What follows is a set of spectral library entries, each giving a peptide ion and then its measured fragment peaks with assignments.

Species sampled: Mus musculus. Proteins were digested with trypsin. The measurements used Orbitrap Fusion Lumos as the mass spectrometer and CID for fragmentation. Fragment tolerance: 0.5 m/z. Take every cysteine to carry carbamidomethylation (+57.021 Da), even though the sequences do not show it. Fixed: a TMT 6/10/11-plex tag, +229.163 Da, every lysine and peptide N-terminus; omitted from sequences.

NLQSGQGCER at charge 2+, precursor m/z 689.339
226.16:488
230.08:2035
273.15:788
331.00:1014
344.15:825 <b1>
345.09:9999
359.11:4199
375.93:602
429.07:629 <a2>
445.00:1223
456.96:1333 <b2>
460.01:462
473.19:7841
474.18:893
503.41:494
554.80:520
570.28:3195
573.87:492
583.19:425
585.20:973 <b3>
588.20:2069
589.28:390
590.35:1125
596.07:418
597.39:365
600.06:476
610.17:553
622.62:385
627.20:6420
628.08:414
644.04:806
645.45:1720
649.53:788
654.10:1085 <b4-H2O>
657.48:796
658.34:489
661.15:461
662.00:547
668.04:489
668.80:771
671.29:4870
672.21:2561
673.13:744
677.13:743
680.58:7568 <precursor-H2O 2+>
706.24:711 <y6>
778.07:370
781.30:769
782.27:471
793.29:1705 <y7>
796.82:405
844.21:512
857.47:1184 <b6>
921.31:1097 <y8>
1034.29:840 <y9>
1074.32:950 <b8>
1131.17:707
1202.20:612
1203.39:1329 <b9>
1219.20:467
1220.20:1503
1221.04:547
1221.81:370
1222.98:1518
Confidence: very high

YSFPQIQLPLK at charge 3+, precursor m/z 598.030
226.04:242
242.05:441
293.82:1603 <y3 2+>
301.71:339
337.38:224
343.11:227
350.34:711
371.49:338
376.22:1153 <y1>
377.30:254 <y1 isotope>
426.60:1054 <b5 2+>
467.14:580
469.13:400
470.04:321
470.92:219
483.18:3615 <b6 2+>
483.89:2910
485.17:405
489.44:580 <y2>
490.61:261 <y2 isotope>
491.72:273
492.42:312
499.38:247
511.42:1440
525.40:265
533.84:234
538.30:233
539.10:415
541.75:319
545.97:266
547.59:5444 <b7 2+>
549.35:338
554.76:289
555.47:217
560.73:2697
561.34:2069
570.42:654
580.17:516
581.09:814
581.88:251
584.06:301
585.21:255
586.32:9999 <y3>
587.36:4294 <y3 isotope>
588.45:425
589.61:1620
603.79:981 <b8 2+>
604.46:574
627.32:1396 <b3>
628.34:706 <b3 isotope>
671.27:278
673.61:446
699.42:606 <y4>
700.38:518
765.98:302
827.54:384 <y5>
852.21:2217
853.38:1274
854.24:357
965.50:347 <b6>
966.46:384
1093.85:416
1206.16:252
1207.33:567
Confidence: very high

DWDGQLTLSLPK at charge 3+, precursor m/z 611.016
284.03:152
376.20:232 <y1>
397.11:125
472.25:283
473.37:8505 <y2>
492.55:137
502.56:156
509.61:134
511.86:345
514.17:298
514.92:148
523.32:981 <b7 2+>
528.08:140
533.59:141
536.16:238
537.16:146
539.21:211
540.36:139
545.02:192
546.02:129
548.13:175
554.20:257
554.82:216
557.56:221
560.74:180
561.54:138
562.39:118
566.70:845
568.09:243
568.74:180
570.11:166
570.91:2285 <b8-H2O 2+>
572.53:130
578.15:133
579.99:697 <b8 2+>
581.38:268
583.19:283
586.26:307 <y3>
587.30:114 <y3 isotope>
592.90:447
594.22:132
595.62:147
596.52:240
597.32:210
599.33:589
602.13:867
623.36:795 <b9 2+>
636.75:129
637.74:171
646.28:153
657.10:115
660.28:182
670.18:136
671.03:9999 <b10-H2O 2+>
673.56:701
679.96:995 <b10 2+>
682.54:114
728.20:172
831.24:274 <b5>
849.71:217
944.26:341 <b6>
968.15:134
1227.39:430
1228.33:116
Confidence: very high

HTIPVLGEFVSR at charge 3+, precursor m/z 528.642
262.02:110
277.20:279
279.06:379
282.08:119
291.12:360 <b3 2+>
310.15:148
361.27:153
376.15:181
389.11:634
389.84:331
404.44:242 <y7 2+>
414.21:135
415.28:228
431.94:162
433.48:151
435.16:127
445.85:1482 <b6 2+>
447.09:128
457.30:114
463.31:165
471.96:1149
474.32:379 <b7 2+>
482.99:117
485.06:180
490.52:127
492.04:228
493.38:133
497.46:174
500.26:331
502.38:9999 <y9 2+>
503.71:202
506.81:288
508.27:437 <y4>
509.24:135 <y4 isotope>
510.38:291
511.26:139
513.13:224
514.17:216
516.72:247
519.70:1008
522.70:161
537.17:131
539.14:165
548.11:162
563.31:207 <b3-H2O>
580.52:281
581.50:4558 <b3>
591.23:142
602.03:131
604.55:235
612.16:147
612.88:167
637.36:258 <y5>
662.17:260
694.36:1182 <y6>
695.36:324 <y6 isotope>
777.23:272
778.33:783
807.38:508 <y7>
808.48:195 <y7 isotope>
942.31:122
943.31:202
1003.28:327
1004.25:209
Confidence: very high